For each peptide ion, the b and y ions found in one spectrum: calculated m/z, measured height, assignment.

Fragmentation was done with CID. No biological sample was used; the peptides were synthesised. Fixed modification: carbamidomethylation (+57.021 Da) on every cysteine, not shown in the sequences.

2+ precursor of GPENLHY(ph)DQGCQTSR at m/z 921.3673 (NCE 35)
262.1510 2 y2
284.1241 2 b3
363.1987 9 y3
398.1670 3 b4
418.6876 7 y7 2+
476.2011 8 y8 2+
491.2572 10 y4
503.6870 3 b8 2+
511.2511 12 b5
596.2270 3 b10 2+
648.3100 36 b6
651.2879 13 y5
666.2454 18 y10 2+
676.2423 4 b11 2+
708.3093 18 y6
722.7874 5 y11 2+
740.2715 14 b12 2+
779.8088 48 y12 2+
790.7954 2 b13 2+
834.3114 18 b14 2+
836.3679 100 y7
844.3301 26 y13 2+
891.3397 50 b7
892.8565 13 y14 2+
951.3949 34 y8
1006.3666 64 b8
1134.4252 12 b9
1194.4246 59 y9
1331.4834 66 y10
1351.4773 9 b11
1444.5675 12 y11
1479.5359 6 b12
1558.6105 3 y12
1580.5835 2 b13
1687.6531 2 y13

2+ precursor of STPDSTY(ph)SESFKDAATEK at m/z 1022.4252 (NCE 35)
377.2031 3 y3
448.2402 2 y4
519.2773 10 y5
634.3043 6 y6
728.3056 1 y12 2+
762.3992 6 y7
763.2902 2 b13 2+
778.8295 3 y13 2+
822.3455 25 y14 2+
832.2761 2 b7
834.3273 1 b15 2+
879.8589 17 y15 2+
909.4677 4 y8
919.3081 23 b8
928.3853 100 y16 2+
949.3724 3 b17 2+
978.9092 5 y17 2+
996.4996 56 y9
1125.5422 3 y10
1135.3827 1 b10
1212.5742 7 y11
1410.5461 2 b12
1455.6039 3 y12
1525.5730 6 b13
1556.6516 2 y13
1596.6101 2 b14
1667.6472 3 b15

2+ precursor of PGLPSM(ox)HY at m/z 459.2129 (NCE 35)
155.0815 32 b2
182.0812 7 y1
268.1656 39 b3
319.1401 7 y2
325.6338 3 y5 2+
365.2183 8 b4
368.6760 21 b7 2+
382.1758 7 y6 2+
553.2075 5 y4
599.2858 4 b6
650.2603 100 y5
736.3447 8 b7
763.3444 8 y6
820.3658 10 y7

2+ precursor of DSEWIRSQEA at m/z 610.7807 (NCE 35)
203.0663 1 b2
219.0975 5 y2
332.1089 6 b3
347.1561 1 y3
434.1881 9 y4
437.7063 1 b7 2+
445.2299 5 y7 2+
501.7356 12 b8 2+
509.7513 7 y8 2+
518.1882 21 b4
553.2673 3 y9 2+
566.2569 100 b9 2+
590.2892 41 y5
631.2722 23 b5
703.3734 33 y6
787.3734 23 b6
874.4053 4 b7
889.4526 22 y7
1002.4639 23 b8
1018.4952 5 y8

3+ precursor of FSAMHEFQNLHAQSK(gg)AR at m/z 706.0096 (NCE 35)
235.1077 4 b2
244.6506 3 y3 2+
246.1561 4 y2
287.6258 3 b5 2+
288.1666 23 y4 2+
306.1448 10 b3
352.1959 2 y5 2+
387.7145 5 y6 2+
425.6812 3 b7 2+
437.1853 3 b4
456.2439 35 y7 2+
488.2939 11 y3
489.7105 12 b8 2+
512.7859 13 y8 2+
546.7320 15 b9 2+
569.8074 20 y9 2+
574.2442 27 b5
575.3260 46 y4
603.2740 12 b10 2+
633.8367 25 y10 2+
671.8035 49 b11 2+
703.2868 1 b6
771.8922 68 y12 2+
774.4217 100 y6
814.8674 17 b14 2+
840.4217 99 y13 2+
850.3552 14 b7
905.9419 18 y14 2+
911.4806 38 y7
935.9363 14 b15 2+
941.4604 43 y15 2+
971.4548 13 b16 2+
978.4138 11 b8
984.9765 10 y16 2+
1024.5647 6 y8
1092.4568 9 b9
1138.6075 4 y9
1205.5408 24 b10
1266.6661 3 y10
1413.6368 2 b12

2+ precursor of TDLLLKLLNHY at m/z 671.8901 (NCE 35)
217.0819 7 b2
319.1401 20 y2
330.1660 46 b3
394.2267 2 y6 2+
399.2602 5 b7 2+
433.1830 27 y3
443.2500 30 b4
450.7687 7 y7 2+
455.8022 3 b8 2+
507.3108 10 y8 2+
512.8237 3 b9 2+
546.2671 24 y4
556.3341 36 b5
563.8528 100 y9 2+
581.3531 44 b10 2+
621.3663 6 y10 2+
659.3511 41 y5
684.4291 5 b6
787.4461 69 y6
797.5131 25 b7
900.5302 59 y7
910.5972 33 b8
1013.6143 17 y8
1024.6401 24 b9
1126.6982 3 y9
1161.6990 3 b10

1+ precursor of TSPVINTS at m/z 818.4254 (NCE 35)
385.2082 8 b4
434.2245 6 y4
498.2922 28 b5
612.3351 28 b6
630.3457 100 y6
713.3828 30 b7
717.3777 1 y7

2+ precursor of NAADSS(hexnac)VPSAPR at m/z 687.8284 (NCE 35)
257.1244 2 b3
272.1717 6 y2
343.2088 2 y3
372.1514 3 b4
430.2408 2 y4
459.1834 3 b5
527.2936 100 y5
595.2884 2 y10 2+
626.3621 6 y6
630.8069 2 y11 2+
848.3632 4 b7
916.4734 3 y7
1003.5055 2 y8
1118.5323 3 y9
1189.5696 2 y10